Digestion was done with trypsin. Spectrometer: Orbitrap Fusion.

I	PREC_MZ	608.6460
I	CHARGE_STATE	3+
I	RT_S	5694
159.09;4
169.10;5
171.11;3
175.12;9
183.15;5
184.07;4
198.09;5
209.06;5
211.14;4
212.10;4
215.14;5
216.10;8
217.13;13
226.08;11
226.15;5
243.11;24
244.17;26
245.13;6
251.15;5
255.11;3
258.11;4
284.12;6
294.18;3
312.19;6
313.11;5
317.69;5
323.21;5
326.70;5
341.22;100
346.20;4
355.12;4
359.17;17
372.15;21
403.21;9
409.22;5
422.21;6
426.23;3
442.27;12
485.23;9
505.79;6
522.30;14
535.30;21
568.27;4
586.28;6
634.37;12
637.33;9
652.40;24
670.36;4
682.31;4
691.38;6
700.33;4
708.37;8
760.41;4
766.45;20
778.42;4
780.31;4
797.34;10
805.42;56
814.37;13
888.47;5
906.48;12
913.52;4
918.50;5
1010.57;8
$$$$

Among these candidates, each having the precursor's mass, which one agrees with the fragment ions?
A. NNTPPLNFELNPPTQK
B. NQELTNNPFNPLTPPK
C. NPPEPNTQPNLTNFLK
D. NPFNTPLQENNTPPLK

NQELTNNPFNPLTPPK (B).

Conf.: 0.99
Annotation:
m/z 341.22: y3
m/z 244.17: y2
m/z 652.40: y6
m/z 243.11: b2
m/z 372.15: b3
m/z 766.45: y7
m/z 359.17: internal NPF
m/z 814.37: b7
m/z 217.13: internal PF-CO
m/z 442.27: y4
m/z 226.08: b2-NH3
m/z 797.34: b7-NH3
m/z 485.23: b4
m/z 1010.57: y9
m/z 216.10: internal TN
m/z 312.19: internal PLT
m/z 245.13: internal PF
m/z 586.28: b5
m/z 505.79: y9++
m/z 215.14: internal LT
m/z 226.15: y2-H2O
m/z 323.21: y3-H2O
m/z 183.15: internal PL-CO
m/z 198.09: internal TN-H2O
m/z 326.70: y6++
m/z 682.31: b6-H2O
m/z 211.14: internal PL
m/z 355.12: b3-NH3
m/z 913.52: y8
m/z 568.27: b5-H2O
m/z 670.36: y12++
m/z 258.11: internal QE
m/z 700.33: b6
m/z 212.10: internal NP
m/z 294.18: internal PLT-H2O
m/z 171.11: y3++
m/z 426.23: internal NPLT
Likely co-fragmented peptide: HLGNLVGSQLPADLYAR, charge 3, m/z 608.66; its peaks: y1 175.12, b2 251.15, y3 409.22, b4 422.21, y4 522.30, b5 535.30, b6 634.37, y5 637.33, b7 691.38, y6 708.37, b8 778.42, y7 805.42, b9 906.48, y8 918.50